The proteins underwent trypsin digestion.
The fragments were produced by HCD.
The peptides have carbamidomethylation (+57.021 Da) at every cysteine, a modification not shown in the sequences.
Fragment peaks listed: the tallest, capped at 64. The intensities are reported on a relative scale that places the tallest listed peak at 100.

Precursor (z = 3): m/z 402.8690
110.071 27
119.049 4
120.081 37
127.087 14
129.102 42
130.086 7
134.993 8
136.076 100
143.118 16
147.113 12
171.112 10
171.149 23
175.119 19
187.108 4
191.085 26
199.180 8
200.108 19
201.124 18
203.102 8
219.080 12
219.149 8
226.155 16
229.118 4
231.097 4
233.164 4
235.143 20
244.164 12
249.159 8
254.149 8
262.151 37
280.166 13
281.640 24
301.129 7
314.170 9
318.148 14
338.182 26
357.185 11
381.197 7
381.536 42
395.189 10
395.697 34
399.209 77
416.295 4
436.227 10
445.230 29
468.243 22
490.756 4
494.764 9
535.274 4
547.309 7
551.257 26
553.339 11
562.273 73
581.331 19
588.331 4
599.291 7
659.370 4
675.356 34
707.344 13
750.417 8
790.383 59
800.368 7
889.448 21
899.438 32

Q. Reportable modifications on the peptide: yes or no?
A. Yes, the peptide carries oxidation on M1.

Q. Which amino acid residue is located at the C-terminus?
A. Arginine, i.e. R.

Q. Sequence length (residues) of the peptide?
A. Residues: 10.

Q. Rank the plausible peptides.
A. {"M(ox)AVVDIYHSR": 0.99}

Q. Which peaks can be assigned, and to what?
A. 110.071 imm(H), 136.076 imm(Y), 143.118 internal AV-CO, 171.112 internal AV, 175.119 y1, 191.085 a2, 200.108 y3²⁺, 201.124 internal DI-CO, 219.080 b2, 229.118 internal DI, 254.149 b3-CH4SO, 262.151 y2, 281.640 y4²⁺, 301.129 internal YH, 314.170 internal VVD, 318.148 b3, 338.182 y5²⁺, 381.197 y3-H2O, 381.536 precursor-CH4SO³⁺, 395.697 y6²⁺, 399.209 y3, 436.227 y7-H2O²⁺, 445.230 y7²⁺, 468.243 b5-CH4SO, 494.764 y8²⁺, 562.273 y4, 581.331 b6-CH4SO, 675.356 y5, 790.383 y6, 889.448 y7

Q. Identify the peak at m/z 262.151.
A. m/z 262.151 = y2; the last 2 residues (SR), charge 1+.